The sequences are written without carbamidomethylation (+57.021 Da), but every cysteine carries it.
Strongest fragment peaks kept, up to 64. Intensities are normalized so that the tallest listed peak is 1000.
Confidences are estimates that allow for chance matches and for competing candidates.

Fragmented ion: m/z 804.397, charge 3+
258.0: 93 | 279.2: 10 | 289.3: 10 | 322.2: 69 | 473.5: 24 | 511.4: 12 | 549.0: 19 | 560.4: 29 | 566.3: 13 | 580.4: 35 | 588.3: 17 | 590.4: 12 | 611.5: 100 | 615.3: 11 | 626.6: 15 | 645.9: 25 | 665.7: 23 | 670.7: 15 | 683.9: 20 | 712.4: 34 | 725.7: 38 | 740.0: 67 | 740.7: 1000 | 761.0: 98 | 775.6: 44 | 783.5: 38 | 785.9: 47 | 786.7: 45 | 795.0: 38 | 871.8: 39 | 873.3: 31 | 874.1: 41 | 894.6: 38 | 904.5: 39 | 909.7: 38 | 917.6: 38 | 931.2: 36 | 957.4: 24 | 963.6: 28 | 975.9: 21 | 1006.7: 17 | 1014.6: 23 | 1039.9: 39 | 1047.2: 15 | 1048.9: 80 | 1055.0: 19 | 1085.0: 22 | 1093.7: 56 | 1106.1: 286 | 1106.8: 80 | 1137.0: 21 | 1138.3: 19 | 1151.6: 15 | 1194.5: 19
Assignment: SLDM[+15.9949]DSIIAEVKAQYE[+14.0157]DIANR 80%
Precursor neutral mass: 2410.169 Da
Identified fragments: 1106.1 (y19(2+)), 611.5 (y10(2+)), 761.0 (y13(2+)), 1048.9 (y18(2+)), 1093.7 (y9), 874.1 (y15(2+)), 917.6 (y16(2+)), 894.6 (y7), 873.3 (b8-H2O)

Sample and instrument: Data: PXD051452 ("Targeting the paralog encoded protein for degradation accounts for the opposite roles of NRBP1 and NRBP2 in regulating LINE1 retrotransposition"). Taxon: Homo sapiens. Sample details: strain: MCF-7; material: cells; extract: immunoprecipitate, in-gel trypsin digest. The proteins underwent trypsin digestion. Expect fragment mass errors of up to 0.5 m/z.